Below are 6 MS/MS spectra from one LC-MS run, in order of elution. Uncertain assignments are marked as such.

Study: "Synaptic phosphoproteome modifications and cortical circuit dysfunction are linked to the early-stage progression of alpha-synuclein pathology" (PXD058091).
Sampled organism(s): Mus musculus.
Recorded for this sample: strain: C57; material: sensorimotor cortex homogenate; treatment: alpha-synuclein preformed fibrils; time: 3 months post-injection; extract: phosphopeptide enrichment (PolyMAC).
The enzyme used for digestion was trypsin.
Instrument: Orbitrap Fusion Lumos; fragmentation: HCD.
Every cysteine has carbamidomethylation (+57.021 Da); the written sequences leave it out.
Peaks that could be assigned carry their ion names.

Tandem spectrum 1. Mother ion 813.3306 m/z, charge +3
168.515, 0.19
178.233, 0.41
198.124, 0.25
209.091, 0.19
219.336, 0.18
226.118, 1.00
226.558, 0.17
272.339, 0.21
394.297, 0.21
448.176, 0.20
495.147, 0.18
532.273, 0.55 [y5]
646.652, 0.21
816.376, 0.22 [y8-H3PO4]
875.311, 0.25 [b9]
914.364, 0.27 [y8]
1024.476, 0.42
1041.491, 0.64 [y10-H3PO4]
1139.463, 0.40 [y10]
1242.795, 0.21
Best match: DGGGENTDEAQPQPQSQS(ph)PSSNK - uncertain
Observed mass: 2436.970 Da

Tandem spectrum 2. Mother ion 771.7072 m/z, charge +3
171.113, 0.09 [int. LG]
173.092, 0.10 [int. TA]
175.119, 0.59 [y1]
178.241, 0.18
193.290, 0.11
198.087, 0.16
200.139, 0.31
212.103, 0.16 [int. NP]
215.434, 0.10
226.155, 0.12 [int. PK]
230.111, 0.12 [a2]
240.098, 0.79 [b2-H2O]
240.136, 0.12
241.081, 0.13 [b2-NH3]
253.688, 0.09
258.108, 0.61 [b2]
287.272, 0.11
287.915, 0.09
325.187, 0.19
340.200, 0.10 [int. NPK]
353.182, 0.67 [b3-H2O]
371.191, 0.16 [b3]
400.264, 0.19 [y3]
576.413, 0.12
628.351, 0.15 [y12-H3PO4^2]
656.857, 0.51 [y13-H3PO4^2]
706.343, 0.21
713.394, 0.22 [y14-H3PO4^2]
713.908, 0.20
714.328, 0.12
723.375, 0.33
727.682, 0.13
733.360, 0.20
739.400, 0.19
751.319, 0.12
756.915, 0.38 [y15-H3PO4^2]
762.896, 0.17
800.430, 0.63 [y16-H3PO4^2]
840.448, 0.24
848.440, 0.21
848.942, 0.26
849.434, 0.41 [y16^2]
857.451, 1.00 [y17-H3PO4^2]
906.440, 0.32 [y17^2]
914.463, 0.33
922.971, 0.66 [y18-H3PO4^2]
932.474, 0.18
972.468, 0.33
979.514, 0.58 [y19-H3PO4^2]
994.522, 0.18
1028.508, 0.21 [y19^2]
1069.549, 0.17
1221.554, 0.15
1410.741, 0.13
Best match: EQLMNSSLGS(ph)GTASLRSNPKR - uncertain; alternatively EQLMNSSLGSGTASLRS(ph)NPKR - outside chance; alternatively EQLMNSSLGSGTAS(ph)LRSNPKR - outside chance; alternatively EQLMNSSLGSGT(ph)ASLRSNPKR - outside chance
Source protein: Disks large homolog 4 (Dlg4, Q62108)
Observed mass: 2312.100 Da

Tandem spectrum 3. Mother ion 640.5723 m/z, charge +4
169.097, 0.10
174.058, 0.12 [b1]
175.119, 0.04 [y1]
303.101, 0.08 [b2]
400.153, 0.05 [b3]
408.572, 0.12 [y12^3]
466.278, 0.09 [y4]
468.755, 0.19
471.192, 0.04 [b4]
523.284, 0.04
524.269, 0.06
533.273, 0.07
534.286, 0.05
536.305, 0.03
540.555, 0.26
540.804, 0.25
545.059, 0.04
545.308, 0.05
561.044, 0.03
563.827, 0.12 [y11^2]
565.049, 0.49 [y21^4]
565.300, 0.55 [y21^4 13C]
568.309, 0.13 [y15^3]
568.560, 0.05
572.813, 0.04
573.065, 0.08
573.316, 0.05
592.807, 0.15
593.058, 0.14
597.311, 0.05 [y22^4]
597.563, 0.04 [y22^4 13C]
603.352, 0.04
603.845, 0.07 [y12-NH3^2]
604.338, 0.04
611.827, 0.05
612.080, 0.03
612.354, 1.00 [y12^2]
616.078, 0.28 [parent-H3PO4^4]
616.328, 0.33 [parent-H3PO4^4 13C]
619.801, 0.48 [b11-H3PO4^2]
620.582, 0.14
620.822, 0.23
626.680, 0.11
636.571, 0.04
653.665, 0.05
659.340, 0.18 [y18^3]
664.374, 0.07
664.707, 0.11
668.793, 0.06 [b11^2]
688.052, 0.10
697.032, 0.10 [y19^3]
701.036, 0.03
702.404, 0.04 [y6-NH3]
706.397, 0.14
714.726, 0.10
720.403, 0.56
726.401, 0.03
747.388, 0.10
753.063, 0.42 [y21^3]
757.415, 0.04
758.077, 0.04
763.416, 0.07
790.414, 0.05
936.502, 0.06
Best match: (ac)-MEPALGSERRS(ph)PPGPGVPRPPPR - probable; alternatively (ac)-MEPALGS(ph)ERRSPPGPGVPRPPPR - outside chance
Modifications: acetylation on the N-terminus and phosphorylation on S11
Chemical formula: C107H176N35O34PS
Intensity explained: 55%
Bonds covered: 10 of 22
Source protein: Transmembrane protein 163 (Tmem163, Q8C996)
Observed mass: 2558.260 Da

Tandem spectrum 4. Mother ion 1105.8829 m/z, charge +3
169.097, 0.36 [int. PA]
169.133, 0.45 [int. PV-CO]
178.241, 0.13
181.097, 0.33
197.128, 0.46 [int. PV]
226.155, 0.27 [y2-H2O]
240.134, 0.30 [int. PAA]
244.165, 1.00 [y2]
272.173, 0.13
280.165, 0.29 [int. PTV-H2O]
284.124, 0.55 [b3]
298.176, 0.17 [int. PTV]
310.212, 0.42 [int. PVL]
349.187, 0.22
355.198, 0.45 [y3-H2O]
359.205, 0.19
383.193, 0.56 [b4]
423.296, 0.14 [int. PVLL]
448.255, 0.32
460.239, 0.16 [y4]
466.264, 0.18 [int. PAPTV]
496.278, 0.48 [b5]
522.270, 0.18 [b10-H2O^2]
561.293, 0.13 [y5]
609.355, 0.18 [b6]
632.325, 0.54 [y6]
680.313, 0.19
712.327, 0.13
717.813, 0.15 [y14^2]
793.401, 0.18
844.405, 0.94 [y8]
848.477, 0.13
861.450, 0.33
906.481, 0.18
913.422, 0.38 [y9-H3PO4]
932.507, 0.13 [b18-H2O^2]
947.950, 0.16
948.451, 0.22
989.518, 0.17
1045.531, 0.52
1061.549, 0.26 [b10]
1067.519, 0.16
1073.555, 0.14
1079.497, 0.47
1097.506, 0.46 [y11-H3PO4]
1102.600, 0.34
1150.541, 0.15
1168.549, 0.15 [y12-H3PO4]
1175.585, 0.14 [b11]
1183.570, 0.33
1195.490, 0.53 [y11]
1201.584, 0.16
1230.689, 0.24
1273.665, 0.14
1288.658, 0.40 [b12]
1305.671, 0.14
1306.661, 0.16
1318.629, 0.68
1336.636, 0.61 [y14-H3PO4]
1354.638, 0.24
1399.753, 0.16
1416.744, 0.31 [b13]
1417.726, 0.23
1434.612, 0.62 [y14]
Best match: ADPVLLNNHSNLKPAPTVPAAPSS(ph)PDATSEPK - probable; alternatively ADPVLLNNHSNLKPAPTVPAAPS(ph)SPDATSEPK - outside chance
Modifications: phosphorylation on S24
Chemical formula: C141H228N39O51P
Intensity explained: 63%
Bonds covered: 15 of 31
Source protein: Cell cycle exit and neuronal differentiation protein 1 (Cend1, Q9JKC6)
Observed mass: 3314.627 Da

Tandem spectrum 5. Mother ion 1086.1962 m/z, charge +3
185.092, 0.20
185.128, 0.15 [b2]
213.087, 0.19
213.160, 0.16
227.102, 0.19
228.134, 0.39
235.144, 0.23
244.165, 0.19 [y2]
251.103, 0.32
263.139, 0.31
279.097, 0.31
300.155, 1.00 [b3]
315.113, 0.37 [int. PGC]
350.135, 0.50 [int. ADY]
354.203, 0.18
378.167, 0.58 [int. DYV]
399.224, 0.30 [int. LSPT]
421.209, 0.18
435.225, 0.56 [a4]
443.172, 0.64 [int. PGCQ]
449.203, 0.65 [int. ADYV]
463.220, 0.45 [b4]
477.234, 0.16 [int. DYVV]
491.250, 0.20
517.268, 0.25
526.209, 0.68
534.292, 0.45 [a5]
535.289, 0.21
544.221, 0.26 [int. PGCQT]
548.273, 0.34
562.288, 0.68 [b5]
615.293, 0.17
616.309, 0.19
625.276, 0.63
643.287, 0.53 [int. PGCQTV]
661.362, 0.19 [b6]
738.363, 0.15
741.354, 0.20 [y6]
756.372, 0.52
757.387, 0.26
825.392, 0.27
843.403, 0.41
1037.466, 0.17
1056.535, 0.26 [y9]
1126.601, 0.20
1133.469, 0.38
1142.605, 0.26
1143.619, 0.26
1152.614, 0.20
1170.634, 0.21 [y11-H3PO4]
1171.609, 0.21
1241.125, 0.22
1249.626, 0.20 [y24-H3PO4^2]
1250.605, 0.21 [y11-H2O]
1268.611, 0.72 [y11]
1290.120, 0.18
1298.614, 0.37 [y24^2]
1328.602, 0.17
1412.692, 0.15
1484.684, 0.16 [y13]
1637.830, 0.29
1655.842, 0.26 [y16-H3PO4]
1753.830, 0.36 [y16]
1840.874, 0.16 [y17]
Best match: LADYVVPGCQTVLSPTASEPDTTLTKTS(ph)PK - favoured; alternatively LADYVVPGCQTVLSPTASEPDTTLT(ph)KTSPK - outside chance; alternatively LADYVVPGCQTVLSPTASEPDTTLTKT(ph)SPK - outside chance
Source protein: HECT domain E3 ubiquitin protein ligase 4 (Hectd4, E9Q2E4)
Observed mass: 3255.567 Da

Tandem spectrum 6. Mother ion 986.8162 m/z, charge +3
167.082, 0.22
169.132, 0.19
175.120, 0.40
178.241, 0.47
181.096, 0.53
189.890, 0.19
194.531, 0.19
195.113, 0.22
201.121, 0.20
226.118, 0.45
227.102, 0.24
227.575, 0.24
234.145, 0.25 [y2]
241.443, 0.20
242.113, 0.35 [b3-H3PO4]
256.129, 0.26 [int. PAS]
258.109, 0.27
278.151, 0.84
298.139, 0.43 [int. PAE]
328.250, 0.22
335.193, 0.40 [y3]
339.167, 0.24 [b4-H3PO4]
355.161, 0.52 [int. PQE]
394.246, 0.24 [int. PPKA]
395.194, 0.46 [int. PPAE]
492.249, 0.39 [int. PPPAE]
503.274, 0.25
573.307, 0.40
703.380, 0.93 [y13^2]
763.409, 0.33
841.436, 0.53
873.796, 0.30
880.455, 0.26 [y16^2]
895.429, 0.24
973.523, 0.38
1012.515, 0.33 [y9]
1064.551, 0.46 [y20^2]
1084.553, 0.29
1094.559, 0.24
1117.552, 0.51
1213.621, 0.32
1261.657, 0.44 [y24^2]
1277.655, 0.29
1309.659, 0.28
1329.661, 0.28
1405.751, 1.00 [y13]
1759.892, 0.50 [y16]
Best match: SAT(ph)PPPAEPASLPQEPPKAFSWASVTSK - uncertain; alternatively S(ph)ATPPPAEPASLPQEPPKAFSWASVTSK - outside chance
Source protein: Ras GTPase-activating protein-binding protein 2 (G3bp2, P97379)
Observed mass: 2957.427 Da